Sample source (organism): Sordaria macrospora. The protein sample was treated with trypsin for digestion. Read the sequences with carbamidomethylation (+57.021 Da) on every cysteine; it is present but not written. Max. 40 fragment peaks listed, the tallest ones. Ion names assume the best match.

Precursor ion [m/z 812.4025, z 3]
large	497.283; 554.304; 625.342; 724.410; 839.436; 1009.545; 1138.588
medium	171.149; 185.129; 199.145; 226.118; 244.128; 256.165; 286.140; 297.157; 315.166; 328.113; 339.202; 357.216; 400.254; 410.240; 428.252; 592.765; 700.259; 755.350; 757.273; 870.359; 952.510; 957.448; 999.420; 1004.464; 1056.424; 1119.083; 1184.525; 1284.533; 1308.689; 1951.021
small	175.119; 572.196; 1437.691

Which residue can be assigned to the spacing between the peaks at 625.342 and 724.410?
The match is valine (V): gap 99.068, residue mass 99.068.

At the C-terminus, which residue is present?
Q = glutamine.

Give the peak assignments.
244.128 is y2, 497.283 is y4, 554.304 is y5, 625.342 is y6, 724.410 is y7, 839.436 is y8, 952.510 is y9, 1009.545 is y10, 1138.588 is y11, 1308.689 is y13, 1004.464 is y19^2, 185.129 is b2, 256.165 is b3, 357.216 is b4, 428.252 is b5, 755.350 is b8, 1184.525 is b12, 226.118 is y2-18, 339.202 is b4-18, 410.240 is b5-18, 400.254 is a5, 286.140 is GLD internal, 315.166 is AATA internal, 328.113 is PDD internal, 700.259 is PDDPM(+15.99)Q internal

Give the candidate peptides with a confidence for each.
LAATAPDDPM(+15.99)QGLEGLDVAGPRPQ
Confidence: almost certain, 99%

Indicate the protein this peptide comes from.
RRM domain-containing protein (SMACR_06729, A0A8S8ZQ38), residues 215 to 238.

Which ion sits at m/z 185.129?
Identity of m/z 185.129: b2 - the first 2 residues (LA), charge 1+.

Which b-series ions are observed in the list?
b2, b3, b4, b5, b8 and b12.

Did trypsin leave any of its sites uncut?
Zero missed sites.